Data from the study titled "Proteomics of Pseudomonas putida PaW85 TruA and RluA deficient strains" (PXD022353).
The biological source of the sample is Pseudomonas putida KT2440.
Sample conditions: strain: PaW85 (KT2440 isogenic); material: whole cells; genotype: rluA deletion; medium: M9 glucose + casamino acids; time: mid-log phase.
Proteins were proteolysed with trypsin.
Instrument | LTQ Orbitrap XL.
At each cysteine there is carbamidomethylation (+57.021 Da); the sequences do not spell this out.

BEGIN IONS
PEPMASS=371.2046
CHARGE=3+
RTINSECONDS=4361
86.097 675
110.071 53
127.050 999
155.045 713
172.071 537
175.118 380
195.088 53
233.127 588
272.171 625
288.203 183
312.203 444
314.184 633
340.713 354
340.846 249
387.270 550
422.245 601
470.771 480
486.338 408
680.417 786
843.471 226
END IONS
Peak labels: y1 = 175.118, y2 = 288.203, y3 = 387.270, y4 = 486.338, y5++ = 312.203, y6 = 680.417, y6++ = 340.713, y7 = 843.471, y7++ = 422.245, y8++ = 470.771, y8+++ = 314.184, b2 = 172.071, b2-NH3 = 155.045, internal GH = 195.088, imm. L/I = 86.097, imm. H = 110.071
Match: GNPYGHVVLR, 0.99
Molecular formula: C50H78N16O13
Calculated monoisotopic mass: 1110.5934 Da
Precursor mass error: -1.3 ppm
Explained intensity: 74%
Bond coverage: 8 of 9
From protein: Phospho-2-dehydro-3-deoxyheptonate aldolase (aroF-I, Q88KG6)
Location: 238-247
Taxon: Pseudomonas putida